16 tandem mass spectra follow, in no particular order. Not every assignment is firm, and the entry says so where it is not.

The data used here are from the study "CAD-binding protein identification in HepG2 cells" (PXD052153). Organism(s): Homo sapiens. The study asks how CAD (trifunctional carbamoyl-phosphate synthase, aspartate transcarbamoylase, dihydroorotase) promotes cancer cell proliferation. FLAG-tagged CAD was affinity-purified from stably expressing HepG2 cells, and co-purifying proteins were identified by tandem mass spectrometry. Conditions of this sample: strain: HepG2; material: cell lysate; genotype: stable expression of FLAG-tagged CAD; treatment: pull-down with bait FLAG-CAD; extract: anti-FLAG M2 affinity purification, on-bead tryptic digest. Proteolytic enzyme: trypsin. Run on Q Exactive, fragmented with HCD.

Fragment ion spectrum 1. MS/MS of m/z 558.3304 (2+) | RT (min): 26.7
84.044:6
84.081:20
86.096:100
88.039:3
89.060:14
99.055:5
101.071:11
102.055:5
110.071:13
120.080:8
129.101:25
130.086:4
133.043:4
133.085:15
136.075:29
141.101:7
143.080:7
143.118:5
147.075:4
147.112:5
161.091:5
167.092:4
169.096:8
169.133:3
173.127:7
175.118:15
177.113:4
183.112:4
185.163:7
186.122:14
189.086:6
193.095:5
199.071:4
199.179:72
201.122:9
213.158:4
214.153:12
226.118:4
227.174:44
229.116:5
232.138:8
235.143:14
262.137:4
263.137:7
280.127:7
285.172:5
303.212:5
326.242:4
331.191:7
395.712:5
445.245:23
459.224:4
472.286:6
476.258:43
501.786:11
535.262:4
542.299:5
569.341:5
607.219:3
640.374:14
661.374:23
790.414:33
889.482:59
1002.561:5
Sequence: IIVEK[Carbamidomethyl]PFGR (75%)
Precursor neutral mass: 1114.646 Da
Identified fragments: 84.044 imm. E-18; 86.096 imm. L/I; 102.055 imm. E; 120.080 imm. F; 175.118 y1; 185.163 int(IV-28); 199.179 a2; 201.122 int(VE-28); 213.158 int(IV); 227.174 b2; 229.116 int(VE); 232.138 y2; 326.242 b3; 331.191 y5^2; 395.712 y6^2; 445.245 y7^2; 476.258 y4; 501.786 y8^2; 661.374 y5; 790.414 y6; 889.482 y7; 1002.561 y8

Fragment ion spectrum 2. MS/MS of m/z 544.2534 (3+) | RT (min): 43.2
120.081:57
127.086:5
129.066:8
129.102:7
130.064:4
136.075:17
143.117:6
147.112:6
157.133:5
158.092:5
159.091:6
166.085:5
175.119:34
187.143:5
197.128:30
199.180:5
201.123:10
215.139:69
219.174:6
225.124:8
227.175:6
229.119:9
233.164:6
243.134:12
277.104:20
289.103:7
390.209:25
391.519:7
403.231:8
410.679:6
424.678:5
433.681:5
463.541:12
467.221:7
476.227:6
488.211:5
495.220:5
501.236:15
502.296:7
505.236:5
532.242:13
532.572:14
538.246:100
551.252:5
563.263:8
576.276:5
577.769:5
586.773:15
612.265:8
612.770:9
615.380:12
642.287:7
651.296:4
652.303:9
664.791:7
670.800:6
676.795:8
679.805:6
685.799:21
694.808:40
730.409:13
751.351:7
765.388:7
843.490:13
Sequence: unknown
Precursor neutral mass: 1629.738 Da

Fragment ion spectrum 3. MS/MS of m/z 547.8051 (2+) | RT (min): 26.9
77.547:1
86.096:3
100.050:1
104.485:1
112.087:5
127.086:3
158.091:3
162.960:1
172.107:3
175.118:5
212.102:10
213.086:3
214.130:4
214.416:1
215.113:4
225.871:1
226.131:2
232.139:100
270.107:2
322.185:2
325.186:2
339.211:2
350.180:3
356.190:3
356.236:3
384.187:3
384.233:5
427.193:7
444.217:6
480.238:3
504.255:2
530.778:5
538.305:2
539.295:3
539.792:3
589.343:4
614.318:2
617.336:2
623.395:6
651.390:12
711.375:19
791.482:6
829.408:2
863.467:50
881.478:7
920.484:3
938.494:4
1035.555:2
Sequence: [Carbamidomethyl]-RGIPGLPDGR (65%)
Precursor neutral mass: 1093.596 Da
Identified fragments: 86.096 imm. L/I; 112.087 imm. R-17; 158.091 y1-17; 175.118 y1; 213.086 int(PD); 214.130 b1; 215.113 y2-17; 232.139 y2; 270.107 int(PDG); 325.186 int(GIPG); 356.190 y7^2; 356.236 a3; 384.233 b3; 427.193 y4-17; 444.217 y4; 538.305 b5; 539.295 prec-17^2; 539.792 prec-17^2 isotope; 614.318 y6; 623.395 a6; 651.390 b6; 711.375 y7; 863.467 b8; 881.478 y9; 920.484 b9

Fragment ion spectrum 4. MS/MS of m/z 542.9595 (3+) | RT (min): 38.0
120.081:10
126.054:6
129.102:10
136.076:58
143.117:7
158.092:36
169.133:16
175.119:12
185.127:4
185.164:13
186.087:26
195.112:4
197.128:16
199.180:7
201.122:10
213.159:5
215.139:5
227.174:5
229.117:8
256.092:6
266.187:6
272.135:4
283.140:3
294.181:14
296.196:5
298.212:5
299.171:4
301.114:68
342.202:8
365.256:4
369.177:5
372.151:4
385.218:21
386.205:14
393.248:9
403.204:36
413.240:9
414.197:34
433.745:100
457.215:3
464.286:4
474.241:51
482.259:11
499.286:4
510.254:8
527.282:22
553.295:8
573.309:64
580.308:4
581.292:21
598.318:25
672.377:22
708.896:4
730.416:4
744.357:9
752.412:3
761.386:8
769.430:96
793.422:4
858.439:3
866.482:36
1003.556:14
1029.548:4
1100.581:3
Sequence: [Carbamidomethyl]-GADILAYPPVVAGGNR (55%)
Precursor neutral mass: 1625.857 Da
Identified fragments: 136.076 imm. Y; 158.092 a2; 169.133 int(PV-28); 175.119 y1; 185.127 int(LA); 186.087 b2; 195.112 int(PP); 197.128 int(PV); 199.180 int(IL-28); 201.122 int(DI-28); 227.174 int(IL); 229.117 int(DI); 272.135 y2-17; 294.181 int(PPV); 296.196 int(PVV); 298.212 int(ILA); 301.114 b3; 342.202 int(DIL); 385.218 y8^2; 386.205 a4; 393.248 int(PPVV); 403.204 y4; 413.240 int(ADIL); 414.197 b4; 433.745 y9^2; 457.215 y5-17; 464.286 int(PPVVA); 474.241 y5; 499.286 a5; 527.282 b5; 573.309 y6; 580.308 b6-18; 598.318 b6; 672.377 y7; 761.386 b7; 769.430 y8; 858.439 b8; 866.482 y9; 1029.548 y10; 1100.581 y11

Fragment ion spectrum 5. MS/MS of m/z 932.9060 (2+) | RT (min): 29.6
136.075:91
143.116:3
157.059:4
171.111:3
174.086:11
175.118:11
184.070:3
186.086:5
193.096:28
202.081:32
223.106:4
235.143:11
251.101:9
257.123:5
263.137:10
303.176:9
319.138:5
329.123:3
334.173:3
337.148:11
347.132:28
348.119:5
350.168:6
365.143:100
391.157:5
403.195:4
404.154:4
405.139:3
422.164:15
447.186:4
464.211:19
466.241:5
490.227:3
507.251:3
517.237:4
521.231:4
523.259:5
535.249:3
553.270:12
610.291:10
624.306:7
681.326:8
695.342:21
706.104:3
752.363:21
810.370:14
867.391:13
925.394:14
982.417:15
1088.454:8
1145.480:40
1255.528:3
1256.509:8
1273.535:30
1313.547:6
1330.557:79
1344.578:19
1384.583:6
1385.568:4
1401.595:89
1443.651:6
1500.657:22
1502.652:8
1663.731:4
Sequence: NSYVAGQYD[Carbamidomethyl]DAASYQR (35%); or NSYVAGQYDD[Carbamidomethyl]AASYQR (35%)
Positional isomers that this scan does not fully resolve.
Precursor neutral mass: 1863.797 Da
Identified fragments, taking the likeliest candidate: 136.075 imm. Y; 143.116 int(VA-28); 171.111 int(VA); 174.086 a2; 175.118 y1; 184.070 b2-18; 186.086 int(GQ); 202.081 b2; 223.106 int(SY-28); 235.143 int(YV-28); 251.101 int(SY); 257.123 int(AGQ); 263.137 int(YV); 303.176 y2; 334.173 int(YVA); 337.148 a3; 347.132 b3-18; 348.119 b3-17; 350.168 int(SYV); 365.143 b3; 447.186 b4-17; 464.211 b4; 466.241 y3; 507.251 a5; 517.237 b5-18; 535.249 b5; 553.270 y4; 624.306 y5; 695.342 y6; 810.370 y7; 982.417 y8; 1145.480 y9; 1255.528 y10-18; 1256.509 y10-17; 1273.535 y10; 1330.557 y11; 1401.595 y12; 1500.657 y13; 1663.731 y14

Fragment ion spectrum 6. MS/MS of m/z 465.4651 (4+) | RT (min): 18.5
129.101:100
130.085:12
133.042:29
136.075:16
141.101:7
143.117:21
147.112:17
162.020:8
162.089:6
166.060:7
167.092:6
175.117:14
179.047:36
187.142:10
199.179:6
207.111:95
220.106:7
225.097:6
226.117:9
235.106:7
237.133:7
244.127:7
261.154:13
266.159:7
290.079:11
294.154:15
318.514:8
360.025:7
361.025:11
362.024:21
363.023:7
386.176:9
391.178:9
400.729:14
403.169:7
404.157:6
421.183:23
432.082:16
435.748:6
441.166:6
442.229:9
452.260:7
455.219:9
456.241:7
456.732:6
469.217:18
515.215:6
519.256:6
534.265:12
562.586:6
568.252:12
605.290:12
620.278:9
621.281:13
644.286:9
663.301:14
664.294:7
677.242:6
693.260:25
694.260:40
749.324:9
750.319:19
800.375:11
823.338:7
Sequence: [Carbamidomethyl]-VHSQGPHHVC[Carbamidomethyl]ELC[Carbamidomethyl]NK (55%); or VHSQGPH[Carbamidomethyl]HVC[Carbamidomethyl]ELC[Carbamidomethyl]NK (10%); or VH[Carbamidomethyl]SQGPHHVC[Carbamidomethyl]ELC[Carbamidomethyl]NK (5%)
Positional isomers that this scan does not fully resolve.
Precursor neutral mass: 1857.831 Da
Identified fragments, taking the likeliest candidate: 129.101 a1; 130.085 y1-17; 133.042 imm. C(cam); 147.112 y1; 244.127 y2-17; 261.154 y2; 266.159 a2; 294.154 b2; 403.169 y6-18^2; 404.157 y3-17; 421.183 y3; 469.217 b8^2; 534.265 y4; 568.252 y14^3; 620.278 prec^3; 663.301 y5; 800.375 b7; 823.338 y6

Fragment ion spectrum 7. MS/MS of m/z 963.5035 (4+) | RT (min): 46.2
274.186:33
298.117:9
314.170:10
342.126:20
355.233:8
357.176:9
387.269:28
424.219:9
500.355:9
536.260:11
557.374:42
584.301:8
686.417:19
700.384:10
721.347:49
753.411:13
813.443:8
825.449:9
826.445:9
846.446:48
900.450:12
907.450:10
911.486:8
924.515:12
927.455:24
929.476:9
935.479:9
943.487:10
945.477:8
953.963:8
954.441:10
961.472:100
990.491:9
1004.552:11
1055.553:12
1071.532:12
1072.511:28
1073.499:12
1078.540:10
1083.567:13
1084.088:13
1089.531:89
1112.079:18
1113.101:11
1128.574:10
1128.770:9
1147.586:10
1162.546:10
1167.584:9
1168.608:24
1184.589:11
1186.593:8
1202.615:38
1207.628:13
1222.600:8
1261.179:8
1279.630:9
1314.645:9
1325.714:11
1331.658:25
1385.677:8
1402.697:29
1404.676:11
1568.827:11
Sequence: ILQDGGLQVVEK[Glutaryl]QNLSKEELIAELQDC[Carbamidomethyl]EGLIVR (40%); or ILQDGGLQVVEKQNLSK[Glutaryl]EELIAELQDC[Carbamidomethyl]EGLIVR (40%)
Positional isomers that this scan does not fully resolve.
Precursor neutral mass: 3849.985 Da
Identified fragments, taking the likeliest candidate: 274.186 y2; 314.170 int(IAE); 355.233 b3; 357.176 int(LQD); 387.269 y3; 500.355 y4; 536.260 y9-18^2; 557.374 y5; 584.301 b6; 686.417 y6; 825.449 b8; 826.445 b8 isotope; 846.446 y7; 924.515 b9; 943.487 y23^3; 961.472 y8; 1071.532 y9-18; 1072.511 y9-17; 1089.531 y9; 1112.079 b19^2; 1168.608 b20^2; 1202.615 y10; 1314.645 y11-17; 1331.658 y11; 1385.677 y12-17; 1402.697 y12

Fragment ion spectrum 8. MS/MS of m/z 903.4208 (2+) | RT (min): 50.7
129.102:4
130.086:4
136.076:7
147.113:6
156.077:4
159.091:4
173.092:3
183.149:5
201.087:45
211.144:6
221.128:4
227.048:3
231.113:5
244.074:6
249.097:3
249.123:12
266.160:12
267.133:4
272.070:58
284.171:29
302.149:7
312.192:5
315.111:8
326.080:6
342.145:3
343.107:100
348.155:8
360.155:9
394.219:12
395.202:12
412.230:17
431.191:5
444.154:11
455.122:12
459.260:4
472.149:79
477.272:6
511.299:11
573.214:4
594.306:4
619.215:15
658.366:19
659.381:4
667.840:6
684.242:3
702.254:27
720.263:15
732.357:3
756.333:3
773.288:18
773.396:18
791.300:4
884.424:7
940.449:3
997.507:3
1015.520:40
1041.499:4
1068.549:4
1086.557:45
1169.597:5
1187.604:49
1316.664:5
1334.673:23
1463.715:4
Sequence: C[Carbamidomethyl]Q[Ammonia-loss]AEFTALEDFVQHK (40%)
Precursor neutral mass: 1804.827 Da
Identified fragments: 129.102 y1-18; 130.086 y1-17; 147.113 y1; 173.092 int(TA); 201.087 int(AE); 221.128 int(FT-28); 231.113 int(FT-18); 244.074 a2; 249.123 int(FT); 266.160 y2-18; 272.070 b2; 284.171 y2; 315.111 a3; 326.080 b3-17; 343.107 b3; 348.155 int(AEF); 394.219 y3-18; 395.202 y3-17; 412.230 y3; 444.154 a4; 455.122 b4-17; 472.149 b4; 511.299 y4; 594.306 y10^2; 619.215 b5; 658.366 y5; 667.840 y11^2; 702.254 b6-18; 720.263 b6; 732.357 y12^2; 773.288 b7-18; 773.396 y6; 791.300 b7; 884.424 y7-18; 997.507 y8-18; 1015.520 y8; 1068.549 y9-18; 1086.557 y9; 1169.597 y10-18; 1187.604 y10; 1316.664 y11-18; 1334.673 y11; 1463.715 y12

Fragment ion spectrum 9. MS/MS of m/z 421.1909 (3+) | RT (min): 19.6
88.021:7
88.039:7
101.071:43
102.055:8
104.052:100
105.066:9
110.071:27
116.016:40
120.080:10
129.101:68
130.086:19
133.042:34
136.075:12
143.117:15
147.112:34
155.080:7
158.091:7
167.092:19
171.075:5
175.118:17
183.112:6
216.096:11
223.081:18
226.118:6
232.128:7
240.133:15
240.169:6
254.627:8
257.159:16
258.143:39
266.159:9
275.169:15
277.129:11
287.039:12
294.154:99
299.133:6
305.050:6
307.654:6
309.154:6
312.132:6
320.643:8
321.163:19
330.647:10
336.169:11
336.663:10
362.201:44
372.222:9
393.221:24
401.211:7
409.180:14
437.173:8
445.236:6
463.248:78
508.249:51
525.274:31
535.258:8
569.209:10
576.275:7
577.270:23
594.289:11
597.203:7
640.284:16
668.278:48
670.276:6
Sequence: [Carbamidomethyl]-VHVDC[Carbamidomethyl]MTSQK (55%); or VH[Carbamidomethyl]VDC[Carbamidomethyl]MTSQK (15%)
Positional isomers that this scan does not fully resolve.
Precursor neutral mass: 1260.551 Da
Identified fragments, taking the likeliest candidate: 88.039 imm. D; 101.071 imm. Q; 104.052 imm. M; 110.071 imm. H; 129.101 a1; 130.086 y1-17; 133.042 imm. C(cam); 147.112 y1; 216.096 int(SQ); 232.128 y4^2; 254.627 b4^2; 257.159 y2-18; 258.143 y2-17; 266.159 a2; 275.169 y2; 294.154 b2; 362.201 y3; 393.221 b3; 445.236 y4-18; 463.248 y4; 508.249 b4; 576.275 y5-18; 594.289 y5; 640.284 a5; 668.278 b5

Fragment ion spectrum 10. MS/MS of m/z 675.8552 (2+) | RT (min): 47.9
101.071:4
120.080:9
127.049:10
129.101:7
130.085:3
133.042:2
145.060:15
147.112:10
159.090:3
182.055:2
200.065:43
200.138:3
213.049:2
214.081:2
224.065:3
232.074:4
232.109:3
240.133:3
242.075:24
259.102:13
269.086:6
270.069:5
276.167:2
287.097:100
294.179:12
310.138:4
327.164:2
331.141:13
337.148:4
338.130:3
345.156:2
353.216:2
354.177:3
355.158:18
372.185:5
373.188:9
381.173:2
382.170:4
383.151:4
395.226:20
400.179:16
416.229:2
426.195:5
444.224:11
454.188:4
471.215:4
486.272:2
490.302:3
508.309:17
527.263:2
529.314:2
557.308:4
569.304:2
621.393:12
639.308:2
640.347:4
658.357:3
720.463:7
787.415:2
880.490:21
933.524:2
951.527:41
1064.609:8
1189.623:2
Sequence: D[Carbamidomethyl]NIAC[Carbamidomethyl]VILTFK (40%); or [Carbamidomethyl]-DNIAC[Carbamidomethyl]VILTFK (20%)
Positional isomers that this scan does not fully resolve.
Precursor neutral mass: 1349.696 Da
Identified fragments, taking the likeliest candidate: 120.080 imm. F; 129.101 y1-18; 130.085 y1-17; 133.042 imm. C(cam); 145.060 a1; 147.112 y1; 232.074 int(AC[Carbamidomethyl]); 259.102 a2; 269.086 b2-18; 270.069 b2-17; 276.167 y2-18; 287.097 b2; 294.179 y2; 331.141 int(AC[Carbamidomethyl]V); 345.156 int(IAC[Carbamidomethyl]); 372.185 a3; 373.188 int(C[Carbamidomethyl]VI); 382.170 b3-18; 383.151 b3-17; 395.226 y3; 400.179 b3; 444.224 int(IAC[Carbamidomethyl]V); 454.188 b4-17; 471.215 b4; 486.272 int(C[Carbamidomethyl]VIL); 490.302 y4-18; 508.309 y4; 621.393 y5; 720.463 y6; 880.490 y7; 933.524 y8-18; 951.527 y8; 1064.609 y9

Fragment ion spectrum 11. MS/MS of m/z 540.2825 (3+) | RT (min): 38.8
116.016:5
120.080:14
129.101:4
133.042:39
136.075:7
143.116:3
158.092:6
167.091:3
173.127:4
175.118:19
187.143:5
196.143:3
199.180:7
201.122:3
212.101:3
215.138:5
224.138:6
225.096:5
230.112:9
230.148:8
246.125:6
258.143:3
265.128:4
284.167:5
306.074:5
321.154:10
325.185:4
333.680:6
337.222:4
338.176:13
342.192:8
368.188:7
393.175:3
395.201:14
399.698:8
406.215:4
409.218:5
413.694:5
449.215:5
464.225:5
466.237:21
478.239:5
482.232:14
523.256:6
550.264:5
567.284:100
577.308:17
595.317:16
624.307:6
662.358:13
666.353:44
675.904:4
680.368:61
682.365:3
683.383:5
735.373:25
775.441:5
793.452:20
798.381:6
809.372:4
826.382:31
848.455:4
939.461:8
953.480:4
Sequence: [Carbamidomethyl]-TVHSLAC[Carbamidomethyl]LLTQYR (45%); or TVH[Carbamidomethyl]SLAC[Carbamidomethyl]LLTQYR (25%)
Positional isomers that this scan does not fully resolve.
Precursor neutral mass: 1617.826 Da
Identified fragments, taking the likeliest candidate: 133.042 imm. C(cam); 136.075 imm. Y; 158.092 y1-17; 173.127 int(SL-28); 175.118 y1; 187.143 int(LT-28); 201.122 int(SL); 212.101 int(TQ-18); 215.138 int(LT); 225.096 int(HS); 230.112 int(TQ); 230.148 a2; 258.143 b2; 321.154 y2-17; 333.680 b6^2; 338.176 y2; 393.175 int(TQY); 395.201 b3; 409.218 int(HSLA); 413.694 b7^2; 449.215 y3-17; 464.225 b4-18; 466.237 y3; 482.232 b4; 550.264 y4-17; 567.284 y4; 595.317 b5; 662.358 y5-18; 666.353 b6; 680.368 y5; 775.441 y6-18; 793.452 y6; 826.382 b7; 939.461 b8; 953.480 y7

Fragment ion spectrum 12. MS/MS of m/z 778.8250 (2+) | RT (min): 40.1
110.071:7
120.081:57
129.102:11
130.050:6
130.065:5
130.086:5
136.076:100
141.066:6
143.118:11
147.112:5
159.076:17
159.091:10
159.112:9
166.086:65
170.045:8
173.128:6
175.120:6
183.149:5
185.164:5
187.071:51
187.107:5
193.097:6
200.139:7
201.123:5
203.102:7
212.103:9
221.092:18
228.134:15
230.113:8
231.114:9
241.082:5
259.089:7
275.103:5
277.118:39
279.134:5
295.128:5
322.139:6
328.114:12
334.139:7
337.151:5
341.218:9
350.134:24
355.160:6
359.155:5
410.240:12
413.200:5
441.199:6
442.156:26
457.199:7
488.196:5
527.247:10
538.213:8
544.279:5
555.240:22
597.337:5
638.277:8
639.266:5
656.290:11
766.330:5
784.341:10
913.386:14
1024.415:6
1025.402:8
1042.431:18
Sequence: NPDDITQEEYGEF (99%)
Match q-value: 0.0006; Precursor neutral mass: 1555.635 Da; Specificity: one end was not made by the enzyme
Identified fragments: 120.081 imm. F; 136.076 imm. Y; 159.076 int(GE-28); 166.086 y1; 187.071 int(GE); 193.097 int(YG-28); 212.103 b2; 221.092 int(YG); 230.113 int(TQ); 277.118 y2-18; 295.128 y2; 328.114 int(PDD); 334.139 y3-18; 350.134 int(EYG); 359.155 int(TQE); 441.199 int(PDDI); 442.156 b4; 488.196 int(TQEE); 527.247 a5; 538.213 b5-17; 555.240 b5; 638.277 b6-18; 639.266 b6-17; 656.290 b6; 766.330 b7-18; 784.341 b7; 913.386 b8; 1024.415 b9-18; 1025.402 b9-17; 1042.431 b9

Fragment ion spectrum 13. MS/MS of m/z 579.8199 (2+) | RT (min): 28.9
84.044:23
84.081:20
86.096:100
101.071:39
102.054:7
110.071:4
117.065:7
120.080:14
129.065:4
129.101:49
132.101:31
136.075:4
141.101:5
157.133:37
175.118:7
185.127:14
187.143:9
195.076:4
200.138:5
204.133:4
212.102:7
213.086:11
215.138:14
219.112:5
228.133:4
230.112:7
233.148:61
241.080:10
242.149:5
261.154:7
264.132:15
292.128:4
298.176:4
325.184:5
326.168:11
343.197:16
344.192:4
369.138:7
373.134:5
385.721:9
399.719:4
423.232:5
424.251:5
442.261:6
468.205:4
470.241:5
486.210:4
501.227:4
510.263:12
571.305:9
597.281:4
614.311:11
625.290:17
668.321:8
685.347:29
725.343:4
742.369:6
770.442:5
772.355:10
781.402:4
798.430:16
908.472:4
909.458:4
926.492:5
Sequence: ALKEENIQTL (99%)
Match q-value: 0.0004; Precursor neutral mass: 1157.625 Da; Specificity: one end was not made by the enzyme
Identified fragments: 84.044 imm. E-18; 84.081 imm. K-17; 86.096 imm. L/I; 101.071 imm. Q; 102.054 imm. E; 132.101 y1; 157.133 a2; 185.127 b2; 200.138 int(NI-28); 212.102 int(QT-18); 215.138 y2-18; 228.133 int(NI); 230.112 int(QT); 233.148 y2; 242.149 int(IQ); 343.197 y3-18; 373.134 int(EEN); 399.719 b7^2; 424.251 b4-18; 442.261 b4; 501.227 int(KEEN); 571.305 b5; 668.321 b6-17; 685.347 b6; 781.402 b7-17; 798.430 b7; 908.472 b8-18; 909.458 b8-17; 926.492 b8

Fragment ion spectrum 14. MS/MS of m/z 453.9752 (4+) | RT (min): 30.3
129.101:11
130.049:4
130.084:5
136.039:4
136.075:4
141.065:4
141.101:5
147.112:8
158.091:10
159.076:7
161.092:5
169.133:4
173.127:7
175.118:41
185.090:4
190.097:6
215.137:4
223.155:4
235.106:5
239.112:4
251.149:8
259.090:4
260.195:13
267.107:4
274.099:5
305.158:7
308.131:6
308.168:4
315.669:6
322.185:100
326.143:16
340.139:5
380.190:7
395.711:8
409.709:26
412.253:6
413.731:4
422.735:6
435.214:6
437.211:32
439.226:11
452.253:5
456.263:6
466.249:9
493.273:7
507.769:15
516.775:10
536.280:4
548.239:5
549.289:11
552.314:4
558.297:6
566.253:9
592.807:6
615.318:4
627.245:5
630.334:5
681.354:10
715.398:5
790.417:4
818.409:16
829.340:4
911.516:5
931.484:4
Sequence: STHLLEHITTNEDFR (99%)
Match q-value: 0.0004; Precursor neutral mass: 1811.872 Da; Specificity: one end was not made by the enzyme
Identified fragments: 158.091 y1-17; 161.092 a2; 175.118 y1; 215.137 int(IT); 223.155 int(HL-28); 239.112 int(TH); 251.149 int(HL); 267.107 int(EH); 305.158 y2-17; 308.131 b3-18; 322.185 y2; 326.143 b3; 380.190 int(LEH); 409.709 b7^2; 437.211 y3; 439.226 b4; 466.249 b8^2; 493.273 int(HLLE); 507.769 b9-18^2; 516.775 b9^2; 548.239 y4-18; 552.314 b5; 558.297 b10-18^2; 566.253 y4; 615.318 b11-18^2; 681.354 b6; 790.417 a7; 818.409 b7; 931.484 b8

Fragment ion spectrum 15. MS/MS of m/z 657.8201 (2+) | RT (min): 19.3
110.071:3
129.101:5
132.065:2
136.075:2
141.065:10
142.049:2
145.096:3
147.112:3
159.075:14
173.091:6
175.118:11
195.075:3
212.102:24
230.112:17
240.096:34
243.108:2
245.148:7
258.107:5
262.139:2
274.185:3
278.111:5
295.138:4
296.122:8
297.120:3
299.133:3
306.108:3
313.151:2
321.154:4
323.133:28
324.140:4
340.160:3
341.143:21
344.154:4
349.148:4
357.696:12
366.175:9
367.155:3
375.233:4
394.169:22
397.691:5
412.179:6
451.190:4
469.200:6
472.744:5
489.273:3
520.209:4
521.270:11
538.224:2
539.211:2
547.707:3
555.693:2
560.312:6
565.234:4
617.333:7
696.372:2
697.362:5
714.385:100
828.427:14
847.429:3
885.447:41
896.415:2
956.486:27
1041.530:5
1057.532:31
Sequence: [Carbamidomethyl]-EATAGNPGGQTVR (50%); or E[Carbamidomethyl]ATAGNPGGQTVR (15%)
Positional isomers that this scan does not fully resolve.
Precursor neutral mass: 1313.626 Da
Identified fragments, taking the likeliest candidate: 145.096 int(AT-28); 159.075 a1; 173.091 int(AT); 175.118 y1; 212.102 int(NP); 230.112 a2; 240.096 b2-18; 243.108 int(AGN); 258.107 b2; 274.185 y2; 340.160 int(AGNP); 341.143 b3-18; 344.154 int(TAGN); 357.696 y7^2; 375.233 y3; 412.179 b4-18; 469.200 b5-18; 560.312 y5; 617.333 y6; 696.372 y7-18; 697.362 y7-17; 714.385 y7; 828.427 y8; 885.447 y9; 956.486 y10; 1057.532 y11

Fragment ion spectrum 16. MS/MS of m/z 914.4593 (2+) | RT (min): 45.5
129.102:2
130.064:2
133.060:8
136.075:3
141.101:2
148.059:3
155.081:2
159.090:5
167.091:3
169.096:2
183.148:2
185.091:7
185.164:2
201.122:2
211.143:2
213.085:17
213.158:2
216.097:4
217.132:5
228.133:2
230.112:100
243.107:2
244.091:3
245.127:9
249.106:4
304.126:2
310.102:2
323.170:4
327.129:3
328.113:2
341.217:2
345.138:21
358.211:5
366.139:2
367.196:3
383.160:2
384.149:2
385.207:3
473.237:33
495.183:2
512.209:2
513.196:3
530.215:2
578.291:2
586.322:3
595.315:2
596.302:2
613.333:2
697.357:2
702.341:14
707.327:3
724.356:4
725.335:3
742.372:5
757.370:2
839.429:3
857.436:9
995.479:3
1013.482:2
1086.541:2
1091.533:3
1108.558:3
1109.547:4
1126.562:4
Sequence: LVQNGTEPSSLPFLDPN (99%)
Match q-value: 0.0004; Precursor neutral mass: 1826.904 Da; Specificity: one end was not made by the enzyme
Identified fragments: 133.060 y1; 183.148 int(LP-28); 185.091 int(PS); 185.164 a2; 201.122 int(SL); 211.143 int(LP); 213.085 y2-17; 213.158 b2; 217.132 int(PF-28); 228.133 int(VQ); 230.112 y2; 243.107 int(QN); 245.127 int(PF); 327.129 y3-18; 328.113 y3-17; 341.217 b3; 345.138 y3; 358.211 int(LPF); 385.207 int(PSSL); 473.237 int(PFLD); 595.315 b6-18; 596.302 b6-17; 613.333 b6; 702.341 y6; 724.356 b7-18; 725.335 b7-17; 742.372 b7; 839.429 b8; 995.479 b10-18; 1013.482 b10; 1086.541 y10; 1108.558 b11-18; 1109.547 b11-17; 1126.562 b11